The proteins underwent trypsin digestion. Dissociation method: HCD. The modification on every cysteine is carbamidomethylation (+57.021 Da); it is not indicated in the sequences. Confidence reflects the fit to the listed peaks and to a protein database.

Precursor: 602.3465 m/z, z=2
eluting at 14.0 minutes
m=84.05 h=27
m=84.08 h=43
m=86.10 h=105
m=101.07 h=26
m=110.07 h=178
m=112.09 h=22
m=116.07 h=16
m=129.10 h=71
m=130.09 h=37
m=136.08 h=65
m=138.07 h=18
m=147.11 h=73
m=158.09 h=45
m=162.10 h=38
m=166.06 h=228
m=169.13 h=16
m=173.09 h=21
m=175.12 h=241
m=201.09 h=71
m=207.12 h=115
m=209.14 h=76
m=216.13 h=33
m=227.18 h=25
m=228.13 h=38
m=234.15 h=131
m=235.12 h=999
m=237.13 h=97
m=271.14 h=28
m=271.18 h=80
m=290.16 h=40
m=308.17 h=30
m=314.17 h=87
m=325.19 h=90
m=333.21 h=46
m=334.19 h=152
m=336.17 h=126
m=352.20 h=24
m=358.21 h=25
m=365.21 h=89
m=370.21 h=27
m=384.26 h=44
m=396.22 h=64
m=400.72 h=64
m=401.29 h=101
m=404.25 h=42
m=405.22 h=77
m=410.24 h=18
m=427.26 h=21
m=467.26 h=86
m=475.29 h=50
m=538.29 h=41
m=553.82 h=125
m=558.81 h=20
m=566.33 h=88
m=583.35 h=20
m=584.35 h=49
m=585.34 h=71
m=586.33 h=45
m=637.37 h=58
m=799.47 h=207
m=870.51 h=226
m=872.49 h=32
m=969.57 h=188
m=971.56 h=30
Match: PHVAPVQAAVSK
Confidence: near certain
Not ruled out: -
Monoisotopic mass: 1202.6772 Da; Mass error: +1.1 ppm; Share of listed intensity explained: 68%; Bond coverage: 9 of 11; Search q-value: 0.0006; Residues the ladder does not order: P5-Q7
Annotation: 84.05 = immonium Q-NH3; 84.08 = immonium K-NH3; 101.07 = immonium Q; 110.07 = immonium H; 129.10 = y1-H2O; 130.09 = y1-NH3; 147.11 = y1; 207.12 = a2; 209.14 = HV-CO internal; 216.13 = y2-H2O; 228.13 = VQ internal; 234.15 = y2; 235.12 = b2; 237.13 = HV internal; 271.14 = QAA internal; 308.17 = HVA internal; 325.19 = PVQ internal; 333.21 = y3; 334.19 = b3; 365.21 = b7(2+); 370.21 = VQAA internal; 396.22 = APVQ internal; 400.72 = b8(2+); 404.25 = y4; 405.22 = b4; 467.26 = PVQAA internal; 475.29 = y5; 553.82 = y11(2+); 566.33 = PVQAAV internal; 585.34 = y6-H2O; 586.33 = y6-NH3; 799.47 = y8; 870.51 = y9; 969.57 = y10